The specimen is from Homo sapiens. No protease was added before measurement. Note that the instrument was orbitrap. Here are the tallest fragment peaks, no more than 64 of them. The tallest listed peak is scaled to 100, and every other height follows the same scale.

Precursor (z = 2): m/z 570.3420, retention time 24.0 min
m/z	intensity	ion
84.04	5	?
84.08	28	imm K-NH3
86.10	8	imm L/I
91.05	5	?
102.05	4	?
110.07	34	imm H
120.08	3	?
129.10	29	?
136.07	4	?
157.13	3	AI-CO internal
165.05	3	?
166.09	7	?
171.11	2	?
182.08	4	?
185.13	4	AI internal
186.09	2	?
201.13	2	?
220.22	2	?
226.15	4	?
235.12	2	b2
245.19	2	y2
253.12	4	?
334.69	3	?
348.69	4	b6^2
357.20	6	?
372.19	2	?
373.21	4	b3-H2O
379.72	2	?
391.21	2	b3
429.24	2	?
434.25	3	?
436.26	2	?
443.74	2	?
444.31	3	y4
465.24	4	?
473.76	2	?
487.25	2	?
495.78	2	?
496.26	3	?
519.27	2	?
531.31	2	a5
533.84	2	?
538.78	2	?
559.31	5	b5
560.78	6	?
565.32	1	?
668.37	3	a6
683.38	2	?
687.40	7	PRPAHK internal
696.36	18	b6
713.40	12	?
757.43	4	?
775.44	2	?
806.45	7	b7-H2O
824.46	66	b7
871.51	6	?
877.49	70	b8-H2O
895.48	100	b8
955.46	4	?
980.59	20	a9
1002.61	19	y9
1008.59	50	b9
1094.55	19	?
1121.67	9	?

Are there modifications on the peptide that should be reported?
No modification to report.

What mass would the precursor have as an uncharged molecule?
Applying (m/z − 1.00728) × 2 yields 1138.669 Da.

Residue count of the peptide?
10 residues long.

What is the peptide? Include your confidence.
HPRPAHKAIL (confident, 99%)

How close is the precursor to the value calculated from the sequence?
By calculation the m/z is 570.3434, which means an error of -2.5 ppm.

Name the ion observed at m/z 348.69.
What appears at m/z 348.69 is b6^2, namely the first 6 residues (HPRPAH), charge 2+.

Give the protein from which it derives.
Leucine-zipper-like transcriptional regulator 1 (LZTR1, Q8N653), residues 676 to 685.